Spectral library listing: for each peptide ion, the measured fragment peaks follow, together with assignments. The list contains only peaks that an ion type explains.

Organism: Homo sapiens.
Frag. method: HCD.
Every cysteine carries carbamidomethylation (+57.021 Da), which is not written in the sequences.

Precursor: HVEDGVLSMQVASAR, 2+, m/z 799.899
1. 110.072   898 <H immonium>
2. 175.119   111 <y1+>
3. 209.140   999 <a2+>
4. 237.134   815 <b2+>
5. 333.186   34 <y3+>
6. 348.166   232 <b3-H2O+>
7. 366.177   84 <b3+>
8. 404.224   26 <y4+>
9. 481.206   129 <b4+>
10. 538.224   96 <b5+>
11. 637.292   126 <b6+>
12. 750.384   42 <b7+>
13. 762.396   33 <y7+>
14. 790.895   26 <parent-H2O++>
15. 849.425   196 <y8+>
16. 962.508   301 <y9+>
17. 1061.579   38 <y10+>
18. 1118.598   310 <y11+>
19. 1233.627   232 <y12+>
20. 1344.648   39 <y13-H2O+>
21. 1362.669   698 <y13+>
22. 1363.672   771 <y13+ 13C>
23. 1461.748   158 <y14+>
Confidence in the match: 0.99

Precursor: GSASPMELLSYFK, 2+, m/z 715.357
1. 145.061   114 <b2+>
2. 147.113   171 <y1+>
3. 198.088   369 <b3-H2O+>
4. 216.098   118 <b3+>
5. 285.119   122 <b4-H2O+>
6. 294.181   140 <y2+>
7. 303.130   161 <b4+>
8. 457.244   191 <y3+>
9. 471.228   140 <int PMEL>
10. 544.278   333 <y4+>
11. 564.295   412 <y9++>
12. 657.363   233 <y5+>
13. 770.446   206 <y6+>
14. 899.487   346 <y7+>
15. 1030.527   349 <y8+>
16. 1127.583   999 <y9+>
17. 1214.618   135 <y10+>
Confidence in the match: 0.99

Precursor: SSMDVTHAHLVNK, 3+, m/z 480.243
1. 104.053   709 <M immonium>
2. 110.072   599 <H immonium>
3. 129.102   938 <y1-H2O+>
4. 130.087   404 <y1-NH3+>
5. 147.077   999 <a2+>
6. 147.113   611 <y1+>
7. 175.072   504 <b2+>
8. 183.113   143 <int VT-H2O>
9. 191.085   209 <int SM-CO>
10. 201.124   122 <int VT>
11. 219.080   175 <int SM>
12. 239.114   149 <int TH>
13. 244.129   228 <y2-NH3+>
14. 247.075   250 <int MD>
15. 251.151   153 <int HL>
16. 261.156   775 <y2+>
17. 322.188   139 <int AHL>
18. 334.106   110 <int SMD>
19. 360.224   198 <y3+>
20. 409.736   218 <y7++>
21. 460.259   381 <y8++>
22. 473.309   147 <y4+>
23. 509.793   284 <y9++>
24. 567.308   468 <y10++>
25. 610.367   207 <y5+>
26. 632.828   256 <y11++>
27. 681.407   249 <y6+>
28. 818.465   174 <y7+>
29. 919.516   135 <y8+>
Confidence in the match: 0.99

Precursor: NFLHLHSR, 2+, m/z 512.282
1. 110.073   291 <H immonium>
2. 120.082   190 <F immonium>
3. 175.121   145 <y1+>
4. 223.158   42 <int LH-CO>
5. 234.126   701 <a2+>
6. 245.095   34 <b2-NH3+>
7. 251.152   269 <int LH>
8. 262.121   291 <b2+>
9. 262.153   178 <y2+>
10. 316.174   34 <y5-H2O++>
11. 325.183   422 <y5++>
12. 357.192   36 <b3-H2O+>
13. 372.721   39 <y6-H2O++>
14. 375.205   147 <b3+>
15. 381.725   247 <y6++>
16. 382.182   54 <y3-NH3+>
17. 399.215   440 <y3+>
18. 455.261   43 <y7++>
19. 503.280   46 <parent-H2O++>
20. 503.768   250 <parent-NH3++>
21. 649.358   999 <y5+>
22. 762.442   497 <y6+>
Confidence in the match: 0.99